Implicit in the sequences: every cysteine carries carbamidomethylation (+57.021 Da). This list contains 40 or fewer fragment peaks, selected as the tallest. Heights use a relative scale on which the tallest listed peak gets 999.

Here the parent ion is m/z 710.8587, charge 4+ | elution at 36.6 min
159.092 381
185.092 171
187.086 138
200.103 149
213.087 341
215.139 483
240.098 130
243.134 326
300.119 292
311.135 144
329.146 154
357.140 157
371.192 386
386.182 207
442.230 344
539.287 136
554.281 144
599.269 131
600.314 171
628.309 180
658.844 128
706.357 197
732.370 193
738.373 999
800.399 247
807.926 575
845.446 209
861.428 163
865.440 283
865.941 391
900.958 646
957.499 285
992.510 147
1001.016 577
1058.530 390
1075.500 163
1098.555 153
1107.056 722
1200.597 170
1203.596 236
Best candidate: LEQAWPDSLADGQLIKDDEGRDQLK
Confidence: 99%
Mods: none; Theoretical neutral mass: 2839.3988 Da; Error: +2.4 ppm; Bonds covered: 14 of 24; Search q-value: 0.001; Protein: Glucans biosynthesis glucosyltransferase H (mdoH, P62518); Location: 55-79; Residues the ladder does not order: L1-E2, G12-L14, E19-K25
Peak assignments: y7 845.45, y9 1075.50, y10 1203.60, y11²⁺ 658.84, y14²⁺ 807.93, y15²⁺ 865.44, y16²⁺ 900.96, y17²⁺ 957.50, y18²⁺ 1001.02, y19²⁺ 1058.53, y20²⁺ 1107.06, y20³⁺ 738.37, y21³⁺ 800.40, b2 243.13, b3 371.19, b4 442.23, b5 628.31, y18-NH3²⁺ 992.51, a2 215.14, a5 600.31, p-H2O⁴⁺ 706.36, internal PD-CO 185.09, internal QA 200.10, internal PD 213.09, internal PDS 300.12, internal EQA-H2O 311.14, internal EQA 329.15, internal QAW 386.18, internal PDSLAD 599.27, Imm-W 159.09, y15²⁺ isotope 865.94

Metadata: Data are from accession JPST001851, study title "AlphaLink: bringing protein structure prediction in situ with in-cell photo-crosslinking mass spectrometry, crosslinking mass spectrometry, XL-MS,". The analysed material came from Escherichia coli. Photo-leucine labelled E. coli UV-crosslinked in cells; membrane enrichment, SDS-PAGE in-gel trypsin digestion, SCX then SEC fractionation; C18 nanoLC on Orbitrap Fusion Lumos, DDA, decision-tree HCD, Orbitrap MS2. Recorded for this sample: run type: fraction series; strain: K12; material: cells; treatment: photo-leucine labelling and in-cell UV crosslinking; dose: 0.75 mM photo-leucine; time: 22 h growth; medium: M9 minimal medium with 0.2% glucose; extract: membrane fraction, crosslinked peptides enriched by SCX and SEC; fraction: SCX18_SEC6. The peptides come from proteins digested with trypsin. Measurements were performed with Orbitrap Fusion Lumos as the instrument.